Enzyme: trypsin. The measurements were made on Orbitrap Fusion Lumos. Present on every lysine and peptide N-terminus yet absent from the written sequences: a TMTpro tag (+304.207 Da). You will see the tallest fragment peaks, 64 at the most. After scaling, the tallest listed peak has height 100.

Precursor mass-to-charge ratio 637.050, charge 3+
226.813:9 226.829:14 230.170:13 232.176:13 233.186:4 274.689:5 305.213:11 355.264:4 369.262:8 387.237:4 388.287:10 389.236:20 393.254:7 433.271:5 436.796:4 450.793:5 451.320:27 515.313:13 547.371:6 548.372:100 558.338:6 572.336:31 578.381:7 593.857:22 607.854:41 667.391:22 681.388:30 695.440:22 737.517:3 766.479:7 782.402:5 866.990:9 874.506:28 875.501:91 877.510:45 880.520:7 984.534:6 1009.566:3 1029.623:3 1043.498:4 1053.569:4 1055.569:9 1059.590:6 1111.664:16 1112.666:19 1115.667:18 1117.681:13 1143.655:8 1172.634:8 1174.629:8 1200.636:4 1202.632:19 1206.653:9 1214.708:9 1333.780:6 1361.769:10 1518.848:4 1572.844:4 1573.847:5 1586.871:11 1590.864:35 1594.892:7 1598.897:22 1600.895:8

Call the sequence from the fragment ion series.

The precursor, m/z 637.050 with charge state 3+, has neutral mass 1908.128 Da.

The y ladder begins at 19.018 (water plus a proton) and is read from the C-terminus:
y1 451.320: +432.302 = K(+304.21)
y2 548.372: +97.052 = P
y3 695.440: +147.068 = F
y4 766.479: +71.039 = A
y5 880.520: +114.041 = N
y6 1009.566: +129.046 = E
y7 1172.634: +163.068 = Y
Last y ion to whole peptide (MH+): 736.50 = K(+304.21) with the terminal +304.21

The b-ion series, read from the N-terminus, with a start of 1.007 (one proton):
b1 737.517: +736.510 = K(+304.21) with the terminal +304.21
b3 1029.623: +292.106 = a gap consistent with E + Y
b4 1143.655: +114.032 = N
b5 1214.708: +71.053 = A
b6 1361.769: +147.061 = F
Interval from the last b ion to the full peptide (MH+ less H2O): 529.36 = a gap consistent with K(+304.21) + P

KYENAFPK is the matched peptide, and its calculated mass is 1908.129 Da.

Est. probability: 99%
Ions assigned:
451.320  y1 +K
548.372  y2 +P
274.689  y2^2+
695.440  y3 +F
766.479  y4 +A
880.520  y5 +N
1009.566  y6 +E
1172.634  y7 +Y
737.517  b1 +K
369.262  b1^2+
450.793  b2^2+ +Y
1029.623  b3 +E
515.313  b3^2+
1143.655  b4 +N
572.336  b4^2+
1214.708  b5 +A
607.854  b5^2+
1361.769  b6 +F
681.388  b6^2+
1115.667  a4
1333.780  a6
305.213  cleaved tag